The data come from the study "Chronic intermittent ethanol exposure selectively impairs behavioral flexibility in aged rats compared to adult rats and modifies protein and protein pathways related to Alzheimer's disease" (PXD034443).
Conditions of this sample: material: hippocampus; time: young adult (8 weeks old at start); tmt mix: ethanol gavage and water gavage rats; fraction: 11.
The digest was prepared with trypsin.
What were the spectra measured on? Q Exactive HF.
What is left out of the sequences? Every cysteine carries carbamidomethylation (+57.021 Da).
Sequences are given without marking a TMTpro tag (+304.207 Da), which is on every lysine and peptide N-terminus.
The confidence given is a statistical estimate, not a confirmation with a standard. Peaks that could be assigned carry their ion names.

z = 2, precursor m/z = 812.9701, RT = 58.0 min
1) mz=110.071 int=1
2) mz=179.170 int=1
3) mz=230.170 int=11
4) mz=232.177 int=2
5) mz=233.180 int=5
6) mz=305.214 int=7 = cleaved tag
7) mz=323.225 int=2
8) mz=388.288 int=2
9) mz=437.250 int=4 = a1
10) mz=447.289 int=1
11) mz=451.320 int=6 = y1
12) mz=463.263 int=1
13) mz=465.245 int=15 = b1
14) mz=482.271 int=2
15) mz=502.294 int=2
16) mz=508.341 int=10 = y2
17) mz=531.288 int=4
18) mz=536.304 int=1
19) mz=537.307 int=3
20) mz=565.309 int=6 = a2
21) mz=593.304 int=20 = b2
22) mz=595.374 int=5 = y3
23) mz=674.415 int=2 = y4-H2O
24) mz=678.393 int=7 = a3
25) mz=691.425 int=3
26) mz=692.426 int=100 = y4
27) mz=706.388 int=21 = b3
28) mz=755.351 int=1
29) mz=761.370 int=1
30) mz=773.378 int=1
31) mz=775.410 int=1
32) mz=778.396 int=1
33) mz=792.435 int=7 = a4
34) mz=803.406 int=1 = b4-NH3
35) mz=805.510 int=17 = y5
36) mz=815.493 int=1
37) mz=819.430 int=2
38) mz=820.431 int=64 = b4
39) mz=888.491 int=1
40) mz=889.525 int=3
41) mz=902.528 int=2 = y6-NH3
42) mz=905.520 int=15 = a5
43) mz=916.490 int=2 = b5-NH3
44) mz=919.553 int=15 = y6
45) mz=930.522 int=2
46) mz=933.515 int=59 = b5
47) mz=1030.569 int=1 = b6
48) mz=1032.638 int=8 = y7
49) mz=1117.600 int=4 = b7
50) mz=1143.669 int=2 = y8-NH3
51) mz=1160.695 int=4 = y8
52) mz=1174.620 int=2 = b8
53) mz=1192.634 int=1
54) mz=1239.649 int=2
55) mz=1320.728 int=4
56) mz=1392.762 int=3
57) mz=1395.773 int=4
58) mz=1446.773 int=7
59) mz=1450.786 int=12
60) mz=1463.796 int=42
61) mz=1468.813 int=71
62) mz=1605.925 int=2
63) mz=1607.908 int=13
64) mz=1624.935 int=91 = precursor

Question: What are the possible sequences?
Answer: {"CQLNLPSGK": "99%"}

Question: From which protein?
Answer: Sodium/potassium-transporting ATPase subunit alpha-2 (Atp1a2, P06686), residues 553 to 561.

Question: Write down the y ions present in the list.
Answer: y1, y2, y3, y4, y5, y6, y7 and y8.

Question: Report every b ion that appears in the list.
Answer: b1, b2, b3, b4, b5, b6, b7 and b8.

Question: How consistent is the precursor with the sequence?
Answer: Theory gives m/z 812.9705; the error is then -0.4 ppm.